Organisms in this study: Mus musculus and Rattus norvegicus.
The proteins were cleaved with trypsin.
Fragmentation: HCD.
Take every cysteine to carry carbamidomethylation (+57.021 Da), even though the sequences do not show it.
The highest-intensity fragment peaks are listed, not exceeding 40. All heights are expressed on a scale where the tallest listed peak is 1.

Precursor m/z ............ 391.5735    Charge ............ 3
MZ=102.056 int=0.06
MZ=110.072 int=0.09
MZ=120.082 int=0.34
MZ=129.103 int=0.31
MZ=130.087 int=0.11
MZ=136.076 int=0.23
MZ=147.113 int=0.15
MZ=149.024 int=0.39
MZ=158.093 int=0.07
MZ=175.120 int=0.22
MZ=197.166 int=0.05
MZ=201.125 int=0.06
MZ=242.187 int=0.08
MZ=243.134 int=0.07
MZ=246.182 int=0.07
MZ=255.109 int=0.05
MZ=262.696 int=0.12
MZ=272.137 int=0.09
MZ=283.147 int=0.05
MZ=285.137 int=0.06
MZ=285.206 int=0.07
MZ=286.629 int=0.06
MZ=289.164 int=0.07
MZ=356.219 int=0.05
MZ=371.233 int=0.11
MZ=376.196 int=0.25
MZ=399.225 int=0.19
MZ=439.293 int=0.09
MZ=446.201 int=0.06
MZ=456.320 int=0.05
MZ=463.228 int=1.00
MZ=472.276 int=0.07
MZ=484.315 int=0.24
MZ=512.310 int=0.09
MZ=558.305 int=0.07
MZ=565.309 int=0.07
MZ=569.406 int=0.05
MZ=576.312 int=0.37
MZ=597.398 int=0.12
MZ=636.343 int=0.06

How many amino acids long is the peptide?
Peptide length = 10 residues.

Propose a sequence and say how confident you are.
LKELILSSNR
How sure: very high, 99%

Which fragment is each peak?
102.056 → immonium E
158.093 → y1-17
175.120 → y1
201.125 → LS internal
242.187 → b2
243.134 → EL internal
272.137 → y2-17
289.164 → y2
356.219 → ELI internal
371.233 → b3
376.196 → y3
446.201 → y4-17
456.320 → a4
463.228 → y4
484.315 → b4
558.305 → y5-18
569.406 → a5
576.312 → y5
597.398 → b5

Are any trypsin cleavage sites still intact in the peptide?
1, located after K2.

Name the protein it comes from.
Leucine-rich repeat transmembrane neuronal protein 3 (Lrrtm3, Q8BZ81, Mus musculus), residues 111 to 120 (not unique: other genes encoding it, 1).

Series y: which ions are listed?
y1, y2, y3, y4 and y5.

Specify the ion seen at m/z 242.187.
It is b2 at m/z 242.187: the first 2 residues (LK), charge 1+.